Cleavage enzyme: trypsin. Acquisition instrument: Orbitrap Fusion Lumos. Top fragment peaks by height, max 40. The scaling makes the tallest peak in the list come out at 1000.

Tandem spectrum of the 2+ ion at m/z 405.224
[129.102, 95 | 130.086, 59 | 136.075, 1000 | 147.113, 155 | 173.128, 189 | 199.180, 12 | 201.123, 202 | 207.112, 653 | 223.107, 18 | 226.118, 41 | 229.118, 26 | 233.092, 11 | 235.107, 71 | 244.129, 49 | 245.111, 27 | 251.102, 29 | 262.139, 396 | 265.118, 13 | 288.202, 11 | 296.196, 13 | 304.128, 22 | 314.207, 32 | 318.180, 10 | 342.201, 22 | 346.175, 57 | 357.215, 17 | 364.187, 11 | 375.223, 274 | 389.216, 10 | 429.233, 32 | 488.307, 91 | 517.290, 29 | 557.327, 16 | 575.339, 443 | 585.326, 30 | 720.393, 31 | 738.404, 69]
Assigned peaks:
mz,ion
147.113,y1
262.139,y2
375.223,y3
488.307,y4
575.339,y5
738.404,y6
235.107,b2
129.102,y1-H2O
130.086,y1-NH3
244.129,y2-H2O
245.111,y2-NH3
357.215,y3-H2O
557.327,y5-H2O
720.393,y6-H2O
304.128,b3-H2O
207.112,a2
173.128,SL-CO internal
201.123,SL internal
223.107,YS-CO internal
229.118,LD internal
233.092,YS-H2O internal
251.102,YS internal
296.196,SLL-H2O internal
314.207,SLL internal
342.201,LLD internal
346.175,YSL-H2O internal
364.187,YSL internal
429.233,SLLD internal
136.075,imm(Y)
Candidate sequences:
1) AYSLLDK [confident]
Molecular formula: C37H60N8O12
Theoretical neutral mass: 808.4331 Da
Intensity explained: 96%
Bond coverage: 6 of 6
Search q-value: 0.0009
Precursor neutral mass: 808.433 Da